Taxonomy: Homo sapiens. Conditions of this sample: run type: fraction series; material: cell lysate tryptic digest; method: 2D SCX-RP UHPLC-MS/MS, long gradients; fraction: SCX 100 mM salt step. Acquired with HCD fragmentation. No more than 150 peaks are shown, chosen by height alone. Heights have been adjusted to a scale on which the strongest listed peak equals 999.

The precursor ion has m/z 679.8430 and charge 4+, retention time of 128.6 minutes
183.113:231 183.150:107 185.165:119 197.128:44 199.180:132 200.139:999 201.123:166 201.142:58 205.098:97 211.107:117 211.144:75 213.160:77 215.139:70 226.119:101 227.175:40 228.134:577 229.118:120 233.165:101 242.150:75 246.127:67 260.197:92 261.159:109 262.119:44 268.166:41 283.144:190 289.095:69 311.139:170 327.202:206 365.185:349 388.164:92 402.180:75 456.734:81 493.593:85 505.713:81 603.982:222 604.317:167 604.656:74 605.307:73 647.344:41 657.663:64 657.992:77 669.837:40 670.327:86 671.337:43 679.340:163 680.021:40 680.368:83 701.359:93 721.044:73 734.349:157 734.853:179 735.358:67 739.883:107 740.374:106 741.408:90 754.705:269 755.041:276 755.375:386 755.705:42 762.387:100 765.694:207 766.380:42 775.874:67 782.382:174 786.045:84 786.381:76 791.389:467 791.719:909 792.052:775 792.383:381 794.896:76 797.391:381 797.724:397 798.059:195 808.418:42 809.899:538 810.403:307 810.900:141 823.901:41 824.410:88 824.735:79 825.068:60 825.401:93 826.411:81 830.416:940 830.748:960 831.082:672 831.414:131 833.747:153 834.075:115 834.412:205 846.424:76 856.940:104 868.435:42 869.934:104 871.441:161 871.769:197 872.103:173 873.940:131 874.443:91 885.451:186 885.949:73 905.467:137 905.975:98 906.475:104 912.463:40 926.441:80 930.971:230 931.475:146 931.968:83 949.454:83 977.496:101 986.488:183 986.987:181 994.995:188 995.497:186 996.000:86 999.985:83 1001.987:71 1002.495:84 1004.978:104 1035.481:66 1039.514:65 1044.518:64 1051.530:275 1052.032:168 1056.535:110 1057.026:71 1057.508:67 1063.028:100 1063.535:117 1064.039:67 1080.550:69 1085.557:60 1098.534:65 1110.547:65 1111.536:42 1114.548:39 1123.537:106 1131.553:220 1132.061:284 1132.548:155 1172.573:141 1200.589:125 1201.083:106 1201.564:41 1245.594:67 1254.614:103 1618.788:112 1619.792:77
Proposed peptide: NLVQC[Carbamidomethyl]IQNKPLYFADRLYDSMK [99%]
Elemental formula: C121H190N32O35S2 | Theoretical neutral mass: 2715.3513 Da | Cleavages seen: 12 of 21 | Source protein: Annexin A2 (ANXA2, P07355) | Position in protein: 258-279 | Organism: Homo sapiens | Neutral mass: 2715.343 Da | Order taken from the database: N1-L2, P10-Y12, A14-D15, R16-D19, S20-K22
Interpreted peaks: internal PL-CO at 183.150; internal LV-CO at 185.165; a2 at 200.139; a2 iso1 at 201.142; b2-NH3 at 211.107; internal PL at 211.144; internal LV at 213.160; b2 at 228.134; internal IQ at 242.150; internal YF-CO at 283.144; internal QC[Carbamidomethyl] at 289.095; internal YF at 311.139; b3 at 327.202; y3 at 365.185; internal VQC[Carbamidomethyl] at 388.164; internal QC[Carbamidomethyl]I at 402.180; y7++ at 456.734; y17+++ at 701.359; y18+++ at 754.705; y18+++ iso1 at 755.041; y18+++ iso2 at 755.375; y18+++ iso3 at 755.705; y19+++ at 797.391; y19+++ iso1 at 797.724; y19+++ iso2 at 798.059; y13++ at 809.899; y13++ iso1 at 810.403; y13++ iso2 at 810.900; y20+++ at 830.416; y20+++ iso1 at 830.748; y20+++ iso2 at 831.082; y20+++ iso3 at 831.414; y14++ at 873.940; y14++ iso1 at 874.443; y7 at 912.463; y15++ at 930.971; y15++ iso1 at 931.475; y16-NH3++ at 986.488; y16-NH3++ iso1 at 986.987; y16++ at 994.995; y16++ iso1 at 995.497; y16++ iso2 at 996.000; y17++ at 1051.530; y17++ iso1 at 1052.032; b9-H2O at 1080.550; y9 at 1098.534; y18++ at 1131.553; y18++ iso1 at 1132.061; y10 at 1245.594; y13 at 1618.788; y13 iso1 at 1619.792